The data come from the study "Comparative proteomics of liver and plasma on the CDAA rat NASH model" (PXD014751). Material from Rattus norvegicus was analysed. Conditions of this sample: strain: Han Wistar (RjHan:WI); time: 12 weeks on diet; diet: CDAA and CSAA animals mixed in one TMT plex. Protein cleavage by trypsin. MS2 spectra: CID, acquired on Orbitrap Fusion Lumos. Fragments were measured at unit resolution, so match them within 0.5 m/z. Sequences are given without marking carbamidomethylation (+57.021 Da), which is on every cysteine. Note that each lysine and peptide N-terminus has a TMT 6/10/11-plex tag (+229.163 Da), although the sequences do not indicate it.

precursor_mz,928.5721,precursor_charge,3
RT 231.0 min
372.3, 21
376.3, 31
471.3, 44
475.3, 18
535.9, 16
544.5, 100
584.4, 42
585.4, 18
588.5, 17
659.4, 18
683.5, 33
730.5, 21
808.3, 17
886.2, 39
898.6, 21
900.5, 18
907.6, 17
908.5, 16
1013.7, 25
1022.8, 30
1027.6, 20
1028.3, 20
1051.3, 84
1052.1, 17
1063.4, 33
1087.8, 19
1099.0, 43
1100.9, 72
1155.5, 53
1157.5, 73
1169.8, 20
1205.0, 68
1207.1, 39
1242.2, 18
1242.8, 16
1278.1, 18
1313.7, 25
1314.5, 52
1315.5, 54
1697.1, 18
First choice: AAVIVGCIGVIAEVDKAALVK (0.99)
Modified residues: only the fixed ones
Calculated mass: 2782.6963 Da
Cleavages seen: 16 of 20
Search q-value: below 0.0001
Protein match: Urocanate hydratase (Uroc1, D3ZIC2)
Protein positions: 259-279
Species: Rattus norvegicus
Peaks accounted for:
372.3	b2
376.3	y1
471.3	b3
475.3	y2
535.9	b9^2
544.5	y6^2
584.4	b4
588.5	y3
659.4	y4
683.5	b5
730.5	y5
808.3	y11^2
886.2	y13^2
900.5	b7
1013.7	b8
1022.8	y15^2
1027.6	b16^2
1051.3	y16^2
1063.4	b17^2
1087.8	y6
1099.0	b18^2
1100.9	y17^2
1155.5	b19^2
1157.5	y18^2
1169.8	b10
1205.0	b20^2
1207.1	y19^2
1242.2	y20^2
1697.1	y12-NH3 or b15